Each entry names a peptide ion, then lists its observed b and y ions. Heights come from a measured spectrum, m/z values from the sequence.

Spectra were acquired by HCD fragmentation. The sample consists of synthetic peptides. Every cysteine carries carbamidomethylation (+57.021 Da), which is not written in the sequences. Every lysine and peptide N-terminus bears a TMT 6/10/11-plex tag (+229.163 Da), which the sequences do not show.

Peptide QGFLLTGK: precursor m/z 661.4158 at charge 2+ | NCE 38
(358.229 81) = b1
(376.276 27) = y1
(415.250 43) = b2
(433.297 59) = y2
(534.345 100) = y3
(562.319 71) = b3
(675.403 64) = b4
(760.513 33) = y5
(788.487 34) = b5
(889.534 14) = b6
(907.581 9) = y6
(946.556 5) = b7
(964.603 39) = y7

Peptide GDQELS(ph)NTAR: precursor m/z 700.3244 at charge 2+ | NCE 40
(175.119 90) = y1
(246.156 15) = y2
(287.192 14) = b1
(347.204 9) = y3
(402.219 100) = b2
(461.247 19) = y4
(530.277 42) = b3
(659.320 71) = b4
(772.404 29) = b5

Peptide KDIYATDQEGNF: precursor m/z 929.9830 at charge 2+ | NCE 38
(166.086 3) = y1
(280.129 3) = y2
(575.847 12) = b6^2
(587.428 8) = b1
(633.361 100) = b7^2
(697.390 21) = b8^2
(702.455 34) = b2
(761.911 11) = b9^2
(790.422 6) = b10^2
(815.539 11) = b3
(847.443 2) = b11^2
(978.602 13) = b4
(1049.640 7) = b5
(1150.687 2) = b6
(1265.714 11) = b7
(1393.773 1) = b8

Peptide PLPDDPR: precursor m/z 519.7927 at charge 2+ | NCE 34
(175.119 7) = y1
(272.172 100) = y2
(440.307 6) = b2
(652.387 2) = b4
(767.414 25) = b5